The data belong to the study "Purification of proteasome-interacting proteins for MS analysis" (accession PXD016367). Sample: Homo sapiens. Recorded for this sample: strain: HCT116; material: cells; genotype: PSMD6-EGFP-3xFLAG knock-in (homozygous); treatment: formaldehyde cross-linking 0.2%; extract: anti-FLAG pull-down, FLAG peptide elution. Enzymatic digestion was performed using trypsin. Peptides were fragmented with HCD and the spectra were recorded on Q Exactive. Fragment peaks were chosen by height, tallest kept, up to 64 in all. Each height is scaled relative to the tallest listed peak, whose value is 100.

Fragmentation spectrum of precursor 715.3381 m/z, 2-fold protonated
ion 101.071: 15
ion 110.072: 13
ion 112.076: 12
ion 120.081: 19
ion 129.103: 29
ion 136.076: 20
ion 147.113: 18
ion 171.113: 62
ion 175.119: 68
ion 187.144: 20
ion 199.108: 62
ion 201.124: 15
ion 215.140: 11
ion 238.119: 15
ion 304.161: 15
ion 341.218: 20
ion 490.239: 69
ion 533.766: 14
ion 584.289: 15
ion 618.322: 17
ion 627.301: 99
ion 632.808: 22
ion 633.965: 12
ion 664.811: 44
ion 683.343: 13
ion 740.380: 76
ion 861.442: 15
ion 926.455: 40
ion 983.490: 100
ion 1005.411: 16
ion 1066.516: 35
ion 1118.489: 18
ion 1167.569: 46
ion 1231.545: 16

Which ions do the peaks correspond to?
imm(H) at 110.072; a2 at 171.113; y1 at 175.119; b2 at 199.108; y2 at 304.161; y3 at 490.239; y4 at 627.301; y10-CH4SO 2+ at 632.808; y10 2+ at 664.811; y5 at 740.380; y6 at 926.455; y7 at 983.490; y8-CH4SO at 1066.516; y9-CH4SO at 1167.569; y9 at 1231.545

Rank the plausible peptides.
TPTM(ox)GWLHWER
Confidence: 0.99

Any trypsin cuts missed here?
Count: 0.

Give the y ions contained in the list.
y1, y2, y3, y4, y5, y6, y7, y9 and y10.

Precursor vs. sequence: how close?
Theoretical m/z = 715.3377, thus error = +0.6 ppm.

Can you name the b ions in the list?
b2.